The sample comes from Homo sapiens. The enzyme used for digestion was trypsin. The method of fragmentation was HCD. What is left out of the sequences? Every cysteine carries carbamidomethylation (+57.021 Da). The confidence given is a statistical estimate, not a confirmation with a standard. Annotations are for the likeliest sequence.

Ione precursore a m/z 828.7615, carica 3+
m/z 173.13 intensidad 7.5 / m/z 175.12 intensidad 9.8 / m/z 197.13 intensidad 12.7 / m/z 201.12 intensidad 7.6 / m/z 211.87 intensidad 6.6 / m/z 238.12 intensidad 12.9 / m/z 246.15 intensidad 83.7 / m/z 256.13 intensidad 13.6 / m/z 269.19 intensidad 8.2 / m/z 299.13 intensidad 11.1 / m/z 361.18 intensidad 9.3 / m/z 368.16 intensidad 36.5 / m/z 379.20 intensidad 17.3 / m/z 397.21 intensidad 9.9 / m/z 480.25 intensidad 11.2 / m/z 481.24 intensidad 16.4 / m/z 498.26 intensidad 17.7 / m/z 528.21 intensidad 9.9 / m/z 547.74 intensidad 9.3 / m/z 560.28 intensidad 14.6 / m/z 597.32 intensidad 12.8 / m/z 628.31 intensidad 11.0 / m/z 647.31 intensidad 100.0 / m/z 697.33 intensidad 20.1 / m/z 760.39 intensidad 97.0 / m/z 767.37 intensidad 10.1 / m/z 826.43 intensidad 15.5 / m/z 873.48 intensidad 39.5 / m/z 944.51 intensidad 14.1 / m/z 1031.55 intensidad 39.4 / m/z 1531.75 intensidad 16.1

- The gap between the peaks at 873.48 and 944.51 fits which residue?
  Subtraction gives 71.03, which matches the residue mass of alanine (A) (71.04).

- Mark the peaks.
  175.12 = y1; 246.15 = y2; 361.18 = y3; 560.28 = y5; 647.31 = y6; 760.39 = y7; 873.48 = y8; 944.51 = y9; 1031.55 = y10; 299.13 = b3; 826.43 = b8; 368.16 = b4-H2O; 481.24 = b5-H2O; 173.13 = SI-CO internal; 201.12 = SI internal; 238.12 = PAS-H2O internal; 256.13 = PAS internal; 498.26 = PASIE internal; 597.32 = PASIEV internal

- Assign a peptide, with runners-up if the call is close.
  #1 [+43.0058]-SPASIEVVKPMEAASAILSQADAR (confidence 0.99)

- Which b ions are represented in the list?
  b3 and b8.

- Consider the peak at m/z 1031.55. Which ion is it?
  The signal at m/z 1031.55 corresponds to y10, namely the last 10 residues (SAILSQADAR), charge 1+.

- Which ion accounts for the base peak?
  The ion y6 accounts for m/z 647.31: the last 6 residues (SQADAR), charge 1+.